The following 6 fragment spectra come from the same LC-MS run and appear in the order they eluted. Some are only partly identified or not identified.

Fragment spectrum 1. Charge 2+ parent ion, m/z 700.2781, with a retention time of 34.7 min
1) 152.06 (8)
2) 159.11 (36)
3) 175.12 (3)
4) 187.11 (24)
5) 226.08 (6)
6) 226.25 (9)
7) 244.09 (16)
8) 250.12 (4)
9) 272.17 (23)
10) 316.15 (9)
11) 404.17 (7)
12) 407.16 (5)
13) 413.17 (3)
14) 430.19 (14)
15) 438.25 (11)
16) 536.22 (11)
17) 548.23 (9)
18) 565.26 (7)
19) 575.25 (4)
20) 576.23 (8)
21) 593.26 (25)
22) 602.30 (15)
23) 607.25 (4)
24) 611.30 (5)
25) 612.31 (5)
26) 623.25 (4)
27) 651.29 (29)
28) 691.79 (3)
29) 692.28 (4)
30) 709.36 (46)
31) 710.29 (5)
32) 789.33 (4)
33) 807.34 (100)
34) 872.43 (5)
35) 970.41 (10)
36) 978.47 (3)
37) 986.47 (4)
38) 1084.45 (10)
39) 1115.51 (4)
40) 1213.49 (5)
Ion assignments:
y1 +R: 175.12
y2 +P: 272.17
y8-H3PO4: 978.47
precursor-H3PO4++: 651.29
Sequence: RS[+79.9663]PT[+79.9663]YEAYPR, more likely than not; or RS[+79.9663]PTYEAY[+79.9663]PR, less likely; or RS[+79.9663]PTY[+79.9663]EAYPR, less likely
These differ only in where the modification sits.

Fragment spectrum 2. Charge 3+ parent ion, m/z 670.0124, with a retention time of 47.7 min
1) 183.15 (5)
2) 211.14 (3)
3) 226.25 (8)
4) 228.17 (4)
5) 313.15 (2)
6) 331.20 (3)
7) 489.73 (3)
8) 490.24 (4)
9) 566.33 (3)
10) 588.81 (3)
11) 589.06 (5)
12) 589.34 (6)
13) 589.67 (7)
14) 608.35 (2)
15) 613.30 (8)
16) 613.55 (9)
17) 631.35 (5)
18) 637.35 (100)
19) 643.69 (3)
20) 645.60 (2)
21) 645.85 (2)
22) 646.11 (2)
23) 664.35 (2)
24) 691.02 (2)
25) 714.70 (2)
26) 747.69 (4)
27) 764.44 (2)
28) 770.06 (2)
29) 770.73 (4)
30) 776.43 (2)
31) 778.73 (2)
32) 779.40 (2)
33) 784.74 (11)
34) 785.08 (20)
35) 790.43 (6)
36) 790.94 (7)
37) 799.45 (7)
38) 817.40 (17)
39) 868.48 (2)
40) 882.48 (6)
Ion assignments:
y3 +PSK: 331.20
y15++: 799.45
y16+++ +V: 566.33
y15-NH3++: 790.94
b4-H3PO4: 313.15
b16-H3PO4++: 790.43
b18-H3PO4++: 882.48
precursor-H3PO4+++: 637.35
precursor-NH3+++: 664.35
Sequence: S[+79.9663]GSVAIRPSSISRPTTPSK, less likely; or SGS[+79.9663]VAIRPSSISRPTTPSK, less likely
These differ only in where the modification sits.

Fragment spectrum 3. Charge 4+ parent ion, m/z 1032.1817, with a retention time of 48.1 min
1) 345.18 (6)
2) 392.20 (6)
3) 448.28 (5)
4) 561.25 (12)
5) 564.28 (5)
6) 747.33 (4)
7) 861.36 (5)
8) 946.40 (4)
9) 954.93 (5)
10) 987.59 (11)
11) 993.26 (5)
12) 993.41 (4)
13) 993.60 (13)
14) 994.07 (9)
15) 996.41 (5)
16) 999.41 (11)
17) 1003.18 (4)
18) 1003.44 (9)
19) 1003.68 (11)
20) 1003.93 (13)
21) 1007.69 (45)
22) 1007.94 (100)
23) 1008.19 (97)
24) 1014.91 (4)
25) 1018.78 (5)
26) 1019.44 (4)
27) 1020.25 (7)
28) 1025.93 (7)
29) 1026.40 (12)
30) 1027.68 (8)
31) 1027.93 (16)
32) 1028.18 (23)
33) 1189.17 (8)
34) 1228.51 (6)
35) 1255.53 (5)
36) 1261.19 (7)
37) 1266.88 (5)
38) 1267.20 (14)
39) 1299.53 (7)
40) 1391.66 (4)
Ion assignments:
y4: 392.20
y6 +TA: 564.28
y18++: 996.41
y25+++: 946.40
y32+++: 1189.17
y34+++ +TD: 1261.19
y35+++ +D: 1299.53
b3 +TKD: 345.18
b5 +TD: 561.25
b8 +GNE: 861.36
y14-H3PO4++: 747.33
y23-H3PO4++: 1255.53
precursor-H3PO4++++: 1007.69
precursor-H2O++++: 1027.68
precursor-NH3++++: 1027.93
precursor-H3PO4++++ 13C: 1007.94
precursor-H3PO4++++ 13C2: 1008.19
precursor-NH3++++ 13C: 1028.18
Sequence: TKDTDGNEIGEETKDEQEDTVAEHS[+79.9663]DHEENVTAMGGK, more likely than not; or TKDTDGNEIGEETKDEQEDTVAEHSDHEENVT[+79.9663]AMGGK, less likely; or TKDTDGNEIGEETKDEQEDT[+79.9663]VAEHSDHEENVTAMGGK, less likely
These differ only in where the modification sits.

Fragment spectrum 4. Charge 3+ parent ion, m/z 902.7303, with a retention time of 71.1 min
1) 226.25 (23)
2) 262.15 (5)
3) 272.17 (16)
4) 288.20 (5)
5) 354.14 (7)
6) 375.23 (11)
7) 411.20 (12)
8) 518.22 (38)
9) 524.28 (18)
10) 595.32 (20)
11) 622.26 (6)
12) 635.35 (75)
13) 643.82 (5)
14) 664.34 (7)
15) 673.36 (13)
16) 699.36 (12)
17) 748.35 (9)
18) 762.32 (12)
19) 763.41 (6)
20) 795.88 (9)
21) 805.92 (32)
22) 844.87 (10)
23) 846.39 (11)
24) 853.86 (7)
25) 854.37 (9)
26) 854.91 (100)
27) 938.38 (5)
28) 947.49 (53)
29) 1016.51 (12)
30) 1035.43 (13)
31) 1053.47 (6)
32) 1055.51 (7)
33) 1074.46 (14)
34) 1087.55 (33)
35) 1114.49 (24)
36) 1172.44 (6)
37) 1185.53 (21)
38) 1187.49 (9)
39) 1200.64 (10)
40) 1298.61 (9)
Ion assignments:
y2 +PR: 272.17
y8: 938.38
y9 +P: 1035.43
y9++: 518.22
b4-H2O: 354.14
Sequence: ENGALT[+79.9663]AATTTTTAVTSPPPM[+15.9949]ASS[+79.9663]PR, less likely; or ENGALTAATTTTTAVTS[+79.9663]PPPM[+15.9949]ASS[+79.9663]PR, less likely; or ENGALTAAT[+79.9663]TTTTAVTSPPPM[+15.9949]ASS[+79.9663]PR, less likely
These differ only in where the modification sits.

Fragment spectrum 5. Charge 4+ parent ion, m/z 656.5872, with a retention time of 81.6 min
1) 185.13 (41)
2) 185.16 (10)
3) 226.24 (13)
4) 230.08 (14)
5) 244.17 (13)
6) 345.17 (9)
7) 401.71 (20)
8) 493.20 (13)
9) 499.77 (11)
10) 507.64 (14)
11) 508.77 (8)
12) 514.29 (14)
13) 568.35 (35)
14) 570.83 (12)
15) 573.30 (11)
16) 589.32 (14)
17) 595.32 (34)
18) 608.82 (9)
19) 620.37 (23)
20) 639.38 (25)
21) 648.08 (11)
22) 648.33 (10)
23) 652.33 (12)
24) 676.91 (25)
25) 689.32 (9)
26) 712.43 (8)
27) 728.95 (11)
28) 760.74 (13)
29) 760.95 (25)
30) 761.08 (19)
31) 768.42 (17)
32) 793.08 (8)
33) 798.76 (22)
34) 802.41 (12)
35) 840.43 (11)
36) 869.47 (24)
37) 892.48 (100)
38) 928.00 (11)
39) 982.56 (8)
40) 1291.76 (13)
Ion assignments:
y8++: 514.29
y9++ +I: 570.83
y10++ +V: 620.37
y11++ +L: 676.91
y12++ +A: 712.43
y13++ +P: 760.95
y13+++: 507.64
y20+++: 760.74
y21+++ +N: 798.76
b2 +DN: 230.08
y13-CH4SO++: 728.95
precursor-NH3++++: 652.33
y20+++ 13C: 761.08
Sequence: DNNSNNNSKDPALVIPLREPIM[+15.9949]R, highly likely
Likely interfering peptide: IAPEEHPVLLTEAPLNPK [z=3] - b2 185.13, y2 244.17, y5 568.35, y6 639.38, y7 768.42, y8 869.47, y9 982.56, y12 1291.76

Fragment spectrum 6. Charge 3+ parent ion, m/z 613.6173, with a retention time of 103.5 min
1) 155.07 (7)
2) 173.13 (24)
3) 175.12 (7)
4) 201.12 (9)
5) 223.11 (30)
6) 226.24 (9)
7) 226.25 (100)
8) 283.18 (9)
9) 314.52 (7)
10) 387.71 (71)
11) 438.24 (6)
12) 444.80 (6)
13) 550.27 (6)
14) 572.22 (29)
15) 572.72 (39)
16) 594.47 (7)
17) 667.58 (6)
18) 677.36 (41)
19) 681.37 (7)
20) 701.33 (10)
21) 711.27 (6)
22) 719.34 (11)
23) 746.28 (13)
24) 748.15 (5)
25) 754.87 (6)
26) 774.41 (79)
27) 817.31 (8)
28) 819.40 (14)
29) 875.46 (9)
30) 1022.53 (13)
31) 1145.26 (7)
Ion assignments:
y1 +R: 175.12
y5: 677.36
y6 +P: 774.41
y6++: 387.71
y7 +T: 875.46
y7++: 438.24
y8 +F: 1022.53
b6: 746.28
b7 +A: 817.31
b7-H3PO4: 719.34
Sequence: S[+79.9663]YSTNLAFTPPEYLR, about even; or SYS[+79.9663]TNLAFTPPEYLR, less likely; or SYST[+79.9663]NLAFTPPEYLR, less likely
These differ only in where the modification sits.

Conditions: The sample originates from Arabidopsis thaliana. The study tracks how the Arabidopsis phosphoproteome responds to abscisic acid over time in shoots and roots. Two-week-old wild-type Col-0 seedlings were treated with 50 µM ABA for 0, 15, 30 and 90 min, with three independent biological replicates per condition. Enzyme: trypsin. Peptides were fragmented with HCD and the spectra were recorded on Q Exactive.